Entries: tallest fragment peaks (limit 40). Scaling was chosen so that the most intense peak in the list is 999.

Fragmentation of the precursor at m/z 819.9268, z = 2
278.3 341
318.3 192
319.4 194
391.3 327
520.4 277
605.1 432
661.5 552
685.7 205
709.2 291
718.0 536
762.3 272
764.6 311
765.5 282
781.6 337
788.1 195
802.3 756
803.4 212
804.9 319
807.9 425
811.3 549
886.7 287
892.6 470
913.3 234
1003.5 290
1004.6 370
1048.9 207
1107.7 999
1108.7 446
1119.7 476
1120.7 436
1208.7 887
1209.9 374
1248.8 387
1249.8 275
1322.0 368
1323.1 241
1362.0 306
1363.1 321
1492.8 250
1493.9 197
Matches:
1) GFILTSQKEDEIMK | secure, 99%
Modified residues: none
Formula: C72H119N17O24S
Monoisotopic mass: 1637.8335 Da
Error: +3.4 ppm
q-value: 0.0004
Organism: Homo sapiens
Fragment ions:
| m/z | ion |
|---|---|
| 278.3 | y2 |
| 391.3 | y3 |
| 520.4 | y4 |
| 764.6 | y6 |
| 892.6 | y7 |
| 1107.7 | y9 |
| 1208.7 | y10 |
| 605.1 | y10^2 |
| 661.5 | y11^2 |
| 718.0 | y12^2 |
| 318.3 | b3 |
| 1004.6 | b9 |
| 1119.7 | b10 |
| 1248.8 | b11 |
| 1362.0 | b12 |
| 1492.8 | b13 |
| 1003.5 | y8-17 |
| 709.2 | y12-18^2 |
| 811.3 | parent-18^2 |
| 1108.7 | y9 M+1 |
| 1209.9 | y10 M+1 |
| 1249.8 | b11 M+1 |
| 1363.1 | b12 M+1 |
| 1493.9 | b13 M+1 |

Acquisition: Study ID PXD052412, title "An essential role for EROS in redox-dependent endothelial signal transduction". The sample under study is from Homo sapiens. Experimental condition: strain: HUVEC; material: cells. The sample was digested using trypsin. Recorded with CID fragmentation (instrument: LTQ Orbitrap Elite). Fragments were measured at unit resolution, so match them within 0.5 m/z.